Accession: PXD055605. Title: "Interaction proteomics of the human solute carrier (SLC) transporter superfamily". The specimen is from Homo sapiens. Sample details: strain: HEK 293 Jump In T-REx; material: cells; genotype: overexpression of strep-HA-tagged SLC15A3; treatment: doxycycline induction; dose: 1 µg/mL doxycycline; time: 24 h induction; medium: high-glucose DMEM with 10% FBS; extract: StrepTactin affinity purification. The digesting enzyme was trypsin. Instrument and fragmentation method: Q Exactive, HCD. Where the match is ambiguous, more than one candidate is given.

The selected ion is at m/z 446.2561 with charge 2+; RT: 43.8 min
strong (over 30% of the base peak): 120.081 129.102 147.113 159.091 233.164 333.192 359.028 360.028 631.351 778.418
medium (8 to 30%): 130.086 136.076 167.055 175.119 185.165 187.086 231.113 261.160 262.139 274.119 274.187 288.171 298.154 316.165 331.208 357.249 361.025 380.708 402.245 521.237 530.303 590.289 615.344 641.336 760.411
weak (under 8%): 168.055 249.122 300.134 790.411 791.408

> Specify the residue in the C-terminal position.
Arginine, written R.

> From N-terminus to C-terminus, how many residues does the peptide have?
8 residues in total.

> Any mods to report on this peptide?
Modifications to report: none.

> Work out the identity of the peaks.
- 631.351: y6
- 120.081: immonium F
- 233.164: a2
- 778.418: y7
- 175.119: y1
- 402.245: y4
- 530.303: y5
- 261.160: b2
- 380.708: y7-H2O++
- 274.187: y2
- 760.411: y7-H2O
- 331.208: y3

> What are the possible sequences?
1) IFTQAGVR | very high

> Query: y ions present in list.
y1, y2, y3, y4, y5, y6 and y7.

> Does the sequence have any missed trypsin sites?
No missed cleavages.

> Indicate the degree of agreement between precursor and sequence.
The deviation from the calculated m/z of 446.2560 is +0.3 ppm.